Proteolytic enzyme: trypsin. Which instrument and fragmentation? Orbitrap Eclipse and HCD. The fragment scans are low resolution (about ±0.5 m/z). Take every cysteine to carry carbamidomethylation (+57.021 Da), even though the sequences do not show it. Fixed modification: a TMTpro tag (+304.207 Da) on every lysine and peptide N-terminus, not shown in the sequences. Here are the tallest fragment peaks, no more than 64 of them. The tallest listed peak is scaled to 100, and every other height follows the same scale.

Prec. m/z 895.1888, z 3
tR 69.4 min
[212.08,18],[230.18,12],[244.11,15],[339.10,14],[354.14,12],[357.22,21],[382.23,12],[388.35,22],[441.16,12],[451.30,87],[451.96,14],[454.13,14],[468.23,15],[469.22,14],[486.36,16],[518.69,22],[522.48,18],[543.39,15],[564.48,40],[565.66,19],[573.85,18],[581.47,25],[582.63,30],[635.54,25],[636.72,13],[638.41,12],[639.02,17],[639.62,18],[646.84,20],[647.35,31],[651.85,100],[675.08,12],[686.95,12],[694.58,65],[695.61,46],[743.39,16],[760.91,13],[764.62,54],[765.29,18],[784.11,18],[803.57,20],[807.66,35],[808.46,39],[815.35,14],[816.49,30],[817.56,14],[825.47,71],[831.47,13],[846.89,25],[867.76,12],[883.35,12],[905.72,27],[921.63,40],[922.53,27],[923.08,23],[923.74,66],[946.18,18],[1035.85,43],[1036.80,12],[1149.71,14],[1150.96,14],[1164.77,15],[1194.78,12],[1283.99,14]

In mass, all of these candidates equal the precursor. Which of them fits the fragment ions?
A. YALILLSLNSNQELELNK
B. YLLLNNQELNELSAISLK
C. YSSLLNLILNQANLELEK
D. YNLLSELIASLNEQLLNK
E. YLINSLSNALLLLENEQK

B, which is YLLLNNQELNELSAISLK.

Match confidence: almost certain
Peak labels: 451.30 = y1, 468.23 = b1, 518.69 = y7(2+) or b6(2+), 564.48 = y2, 565.66 = y2+i, 581.47 = b2, 651.85 = y3, 694.58 = b3, 760.91 = y11(2+) or b10(2+), 764.62 = y4, 807.66 = b4, 905.72 = y6-17, 921.63 = b5, 1035.85 = y7, 1036.80 = y7+i, 1164.77 = y8